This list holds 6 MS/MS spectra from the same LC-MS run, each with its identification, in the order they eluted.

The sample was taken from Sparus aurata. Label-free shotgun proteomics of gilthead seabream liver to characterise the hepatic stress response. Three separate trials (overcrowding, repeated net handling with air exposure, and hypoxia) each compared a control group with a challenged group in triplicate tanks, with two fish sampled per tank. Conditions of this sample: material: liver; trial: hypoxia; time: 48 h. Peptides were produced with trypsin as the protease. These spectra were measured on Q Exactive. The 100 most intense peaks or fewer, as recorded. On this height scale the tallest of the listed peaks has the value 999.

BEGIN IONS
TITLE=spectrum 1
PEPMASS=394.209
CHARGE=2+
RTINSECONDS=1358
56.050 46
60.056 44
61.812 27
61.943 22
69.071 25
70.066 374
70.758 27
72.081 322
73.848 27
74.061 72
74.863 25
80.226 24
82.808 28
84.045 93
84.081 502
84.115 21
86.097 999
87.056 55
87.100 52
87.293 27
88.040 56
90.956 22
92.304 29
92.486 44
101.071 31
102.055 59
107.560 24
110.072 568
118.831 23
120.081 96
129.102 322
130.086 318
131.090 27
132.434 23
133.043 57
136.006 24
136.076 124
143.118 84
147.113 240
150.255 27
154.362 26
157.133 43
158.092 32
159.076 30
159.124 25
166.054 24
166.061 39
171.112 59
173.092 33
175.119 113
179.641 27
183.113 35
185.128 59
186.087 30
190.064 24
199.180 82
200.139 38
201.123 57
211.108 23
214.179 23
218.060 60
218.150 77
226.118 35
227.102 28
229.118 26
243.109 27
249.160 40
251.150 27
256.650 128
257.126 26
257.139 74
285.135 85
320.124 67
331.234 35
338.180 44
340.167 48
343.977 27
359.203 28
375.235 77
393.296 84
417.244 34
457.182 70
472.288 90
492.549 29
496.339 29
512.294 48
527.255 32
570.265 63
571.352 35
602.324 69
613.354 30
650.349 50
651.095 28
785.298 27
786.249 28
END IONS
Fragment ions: 84.081 [imm. K-NH3]; 86.097 [imm. L/I]; 87.100 [imm. L/I iso1]; 88.040 [imm. D]; 110.072 [imm. H]; 120.081 [imm. F]; 129.102 [y1-H2O]; 130.086 [y1-NH3]; 131.090 [y1-NH3 iso1]; 147.113 [y1]; 200.139 [y2-H2O]; 201.123 [y2-NH3]; 218.150 [y2]; 257.139 [a2]; 285.135 [b2]; 320.124 [int FGD]; 331.234 [y3]; 457.182 [b4]; 570.265 [b5]; 650.349 [y6]
ID: HFGDLAK - 0.90

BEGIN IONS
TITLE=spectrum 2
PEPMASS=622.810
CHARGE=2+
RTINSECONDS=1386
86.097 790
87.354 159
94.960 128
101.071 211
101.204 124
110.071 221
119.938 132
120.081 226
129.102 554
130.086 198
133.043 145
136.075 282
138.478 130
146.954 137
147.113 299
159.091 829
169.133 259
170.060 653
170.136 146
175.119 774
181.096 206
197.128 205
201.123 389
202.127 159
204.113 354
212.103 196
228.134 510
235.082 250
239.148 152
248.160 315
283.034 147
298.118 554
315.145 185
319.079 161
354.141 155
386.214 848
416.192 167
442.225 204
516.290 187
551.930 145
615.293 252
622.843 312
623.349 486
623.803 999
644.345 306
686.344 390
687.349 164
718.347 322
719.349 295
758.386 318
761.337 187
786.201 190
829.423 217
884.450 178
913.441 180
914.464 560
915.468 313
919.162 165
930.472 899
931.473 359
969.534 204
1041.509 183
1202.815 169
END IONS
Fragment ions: 101.071 [imm. Q]; 159.091 [imm. W]; 175.119 [y1]; 298.118 [b2-NH3]; 315.145 [b2]; 416.192 [b3]; 516.290 [y5]; 644.345 [y6]; 758.386 [y7]; 829.423 [y8]; 913.441 [y9-NH3]; 930.472 [y9]; 931.473 [y9 iso1]; 1041.509 [y10-NH3]
ID: WQTANQAAAQR - 0.99

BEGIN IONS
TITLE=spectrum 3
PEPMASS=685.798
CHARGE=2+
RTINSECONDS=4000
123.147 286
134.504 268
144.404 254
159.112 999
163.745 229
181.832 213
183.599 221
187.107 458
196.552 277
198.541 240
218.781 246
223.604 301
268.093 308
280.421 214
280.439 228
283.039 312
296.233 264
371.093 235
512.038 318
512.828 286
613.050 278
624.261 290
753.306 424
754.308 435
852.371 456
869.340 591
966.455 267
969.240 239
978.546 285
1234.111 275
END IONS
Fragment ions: 159.112 [a2]; 187.107 [b2]; 754.308 [y6]; 869.340 [y7]
ID: SVDTVDDGFMER - 0.90

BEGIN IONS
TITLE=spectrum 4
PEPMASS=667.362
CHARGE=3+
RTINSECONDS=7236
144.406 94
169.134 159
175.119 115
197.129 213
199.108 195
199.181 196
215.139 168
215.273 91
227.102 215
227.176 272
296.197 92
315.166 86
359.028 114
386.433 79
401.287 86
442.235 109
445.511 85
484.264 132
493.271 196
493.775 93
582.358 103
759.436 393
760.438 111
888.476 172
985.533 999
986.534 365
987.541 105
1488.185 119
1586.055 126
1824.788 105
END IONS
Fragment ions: 169.134 [int PV-CO]; 175.119 [y1]; 197.129 [int PV]; 199.108 [int PE-CO]; 199.181 [int LL-CO]; 215.139 [a2]; 227.102 [int PE]; 227.176 [int LL]; 296.197 [int PVV]; 315.166 [int VTGG]; 401.287 [y3]; 484.264 [y8-H2O^2]; 493.271 [y8^2]; 493.775 [y8^2 iso1]; 759.436 [y6]; 760.438 [y6 iso1]; 888.476 [y7]; 985.533 [y8]; 986.534 [y8 iso1]; 987.541 [y8 iso2]
ID: ELYPVVTGGVPETQELLR - 0.90

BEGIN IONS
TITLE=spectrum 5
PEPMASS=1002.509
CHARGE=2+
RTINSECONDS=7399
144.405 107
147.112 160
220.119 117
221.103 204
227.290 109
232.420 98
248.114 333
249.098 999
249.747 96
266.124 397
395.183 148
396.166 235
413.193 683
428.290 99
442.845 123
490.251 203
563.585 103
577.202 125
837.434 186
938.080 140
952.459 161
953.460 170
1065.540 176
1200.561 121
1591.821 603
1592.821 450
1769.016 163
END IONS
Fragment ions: 147.112 [y1]; 248.114 [b2-H2O]; 249.098 [b2-NH3]; 266.124 [b2]; 395.183 [b3-H2O]; 396.166 [b3-NH3]; 413.193 [b3]; 490.251 [y4]; 837.434 [y7]; 952.459 [y8]; 953.460 [y8 iso1]; 1065.540 [y9]; 1591.821 [y14]; 1592.821 [y14 iso1]
ID: QHFPSTQLLDYALDVEK - 0.90

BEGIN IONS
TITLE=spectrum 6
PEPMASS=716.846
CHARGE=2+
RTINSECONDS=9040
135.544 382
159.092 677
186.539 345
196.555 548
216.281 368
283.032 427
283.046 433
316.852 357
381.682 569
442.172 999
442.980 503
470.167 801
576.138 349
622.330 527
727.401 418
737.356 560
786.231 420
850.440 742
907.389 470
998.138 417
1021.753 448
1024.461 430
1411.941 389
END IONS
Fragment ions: 159.092 [imm. W]; 442.172 [a4]; 470.167 [b4]; 622.330 [y5]; 737.356 [y6]; 850.440 [y7]
ID: [-17.0265]-QGDWLIDFVSNR - 0.90